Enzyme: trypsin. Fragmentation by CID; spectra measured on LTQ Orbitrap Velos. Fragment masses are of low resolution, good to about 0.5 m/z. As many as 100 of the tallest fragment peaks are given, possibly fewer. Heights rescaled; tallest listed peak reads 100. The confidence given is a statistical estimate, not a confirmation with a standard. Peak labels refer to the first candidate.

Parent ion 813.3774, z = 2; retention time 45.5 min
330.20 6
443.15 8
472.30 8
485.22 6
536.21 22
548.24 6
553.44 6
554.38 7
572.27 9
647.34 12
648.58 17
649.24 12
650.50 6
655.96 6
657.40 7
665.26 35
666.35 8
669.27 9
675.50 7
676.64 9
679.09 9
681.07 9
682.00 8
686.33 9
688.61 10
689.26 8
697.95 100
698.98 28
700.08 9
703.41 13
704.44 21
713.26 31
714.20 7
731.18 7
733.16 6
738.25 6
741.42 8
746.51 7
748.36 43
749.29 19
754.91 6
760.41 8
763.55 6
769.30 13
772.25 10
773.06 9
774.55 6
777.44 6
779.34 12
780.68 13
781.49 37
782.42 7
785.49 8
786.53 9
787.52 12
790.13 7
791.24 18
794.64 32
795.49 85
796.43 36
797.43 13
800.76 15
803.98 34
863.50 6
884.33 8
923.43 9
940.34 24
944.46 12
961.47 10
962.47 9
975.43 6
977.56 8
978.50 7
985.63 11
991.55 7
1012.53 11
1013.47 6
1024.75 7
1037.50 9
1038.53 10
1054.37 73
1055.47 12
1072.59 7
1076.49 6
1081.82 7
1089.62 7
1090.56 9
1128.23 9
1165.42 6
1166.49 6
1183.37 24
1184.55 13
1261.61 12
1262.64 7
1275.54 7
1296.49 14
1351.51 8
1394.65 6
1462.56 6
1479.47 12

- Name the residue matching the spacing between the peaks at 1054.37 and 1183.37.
  Gap: 129.00 | Match: glutamate (E) | Residue mass: 129.04

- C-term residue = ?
  Lysine [K].

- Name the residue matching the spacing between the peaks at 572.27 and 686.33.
  The gap equals 114.06 and corresponds to asparagine (N), which has a residue mass of 114.04.

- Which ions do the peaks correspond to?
  y9 1054.37 | y6 665.26 | parent-H2O++ 803.98 | y12++ 713.26 | y8 940.34 | y10 1183.37 | y5 536.21 | y11 1296.49 | y10 13C 1184.55 | y9 13C 1055.47 | b13 1479.47 | b8-NH3 944.46 | b8 961.47 | b5 572.27 | b6 686.33 | b9 1090.56 | b6-NH3 669.27 | b11 1351.51 | b4 443.15 | y6 13C 666.35 | b13-NH3 1462.56 | y10-H2O 1165.42 | b3 330.20

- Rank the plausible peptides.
  SIELENQFENM[Oxidation]GAK [99%]

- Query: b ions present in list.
  b3, b4, b5, b6, b8, b9, b11 and b13.

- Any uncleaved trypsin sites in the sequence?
  Zero.